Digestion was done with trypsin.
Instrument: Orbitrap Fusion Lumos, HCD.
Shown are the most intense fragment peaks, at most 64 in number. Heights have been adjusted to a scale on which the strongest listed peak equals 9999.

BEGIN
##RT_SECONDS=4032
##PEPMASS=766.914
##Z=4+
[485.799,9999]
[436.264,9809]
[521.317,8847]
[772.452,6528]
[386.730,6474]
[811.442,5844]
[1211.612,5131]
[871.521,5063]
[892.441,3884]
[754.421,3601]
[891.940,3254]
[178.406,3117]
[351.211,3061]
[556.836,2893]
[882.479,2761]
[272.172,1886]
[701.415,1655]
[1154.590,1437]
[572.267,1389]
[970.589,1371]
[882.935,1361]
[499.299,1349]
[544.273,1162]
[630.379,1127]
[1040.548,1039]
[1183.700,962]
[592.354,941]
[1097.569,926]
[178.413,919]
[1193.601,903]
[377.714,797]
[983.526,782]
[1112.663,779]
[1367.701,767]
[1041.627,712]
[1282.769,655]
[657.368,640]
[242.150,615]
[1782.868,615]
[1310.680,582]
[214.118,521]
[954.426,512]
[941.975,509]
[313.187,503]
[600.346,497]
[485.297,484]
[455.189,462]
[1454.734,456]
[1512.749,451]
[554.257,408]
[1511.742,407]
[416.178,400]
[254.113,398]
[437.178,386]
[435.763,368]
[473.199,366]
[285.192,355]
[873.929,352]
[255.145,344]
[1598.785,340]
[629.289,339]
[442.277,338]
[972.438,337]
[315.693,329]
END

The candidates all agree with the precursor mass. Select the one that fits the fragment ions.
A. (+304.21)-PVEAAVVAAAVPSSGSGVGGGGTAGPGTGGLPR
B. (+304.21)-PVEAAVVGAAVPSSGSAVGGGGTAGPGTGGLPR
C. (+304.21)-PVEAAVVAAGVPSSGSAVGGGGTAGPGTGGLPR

The answer is A. b and y ions matched: 30 for A, 20 for B and 22 for C.

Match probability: 0.99
Interpreted peaks:
ion	m/z
y2	272.17
y4	442.28
y5	499.30
y6	600.35
y7	657.37
y8	754.42
y8 2+	377.71
y9	811.44
y10	882.48
y11	983.53
y12	1040.55
y13	1097.57
y14	1154.59
y15	1211.61
y16	1310.68
y17	1367.70
y18	1454.73
y19	1511.74
y20	1598.79
y22	1782.87
y22 2+	891.94
b3	630.38
b4	701.42
b5	772.45
b6	871.52
b7	970.59
b8	1041.63
b9	1112.66
b10	1183.70
b11	1282.77
y2-NH3	255.15
y15-H2O	1193.60
y22-H2O 2+	882.94
int AAA	214.12
int AAV	242.15
int VAAA	313.19
int PSSGS	416.18
int PSSGSG	473.20
y22 2+ M+1	892.44
y19 M+1	1512.75